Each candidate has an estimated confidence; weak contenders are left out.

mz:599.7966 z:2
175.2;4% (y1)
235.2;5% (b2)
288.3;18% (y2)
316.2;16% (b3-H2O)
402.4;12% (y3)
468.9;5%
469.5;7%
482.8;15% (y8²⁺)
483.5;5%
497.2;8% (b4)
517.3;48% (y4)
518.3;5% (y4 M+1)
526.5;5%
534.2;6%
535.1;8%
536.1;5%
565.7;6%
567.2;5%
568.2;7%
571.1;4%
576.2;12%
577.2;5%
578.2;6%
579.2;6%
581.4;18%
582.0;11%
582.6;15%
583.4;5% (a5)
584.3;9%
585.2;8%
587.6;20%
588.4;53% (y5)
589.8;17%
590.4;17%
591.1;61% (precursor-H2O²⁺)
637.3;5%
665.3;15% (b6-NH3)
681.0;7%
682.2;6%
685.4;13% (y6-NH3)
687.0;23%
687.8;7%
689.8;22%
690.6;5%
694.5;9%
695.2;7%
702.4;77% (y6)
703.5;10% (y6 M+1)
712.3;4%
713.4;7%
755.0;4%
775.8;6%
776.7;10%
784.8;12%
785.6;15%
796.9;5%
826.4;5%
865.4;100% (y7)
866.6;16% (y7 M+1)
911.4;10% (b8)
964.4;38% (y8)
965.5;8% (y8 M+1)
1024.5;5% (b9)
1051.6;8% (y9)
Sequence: FSVYNADNIR
Certainty: secure, 99%
PTMs: none
Precursor error: +0.7 ppm
Backbone bonds with an ion: 9 of 9
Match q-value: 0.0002
Observed mass: 1197.579 Da
Residues whose order the peaks leave open: none

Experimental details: Organisms in this study: Bathymodiolus thermophilus and Bathymodiolus azoricus. Sample details: material: gill tissue. enzyme=trypsin. Fragment tolerance: 0.5 m/z.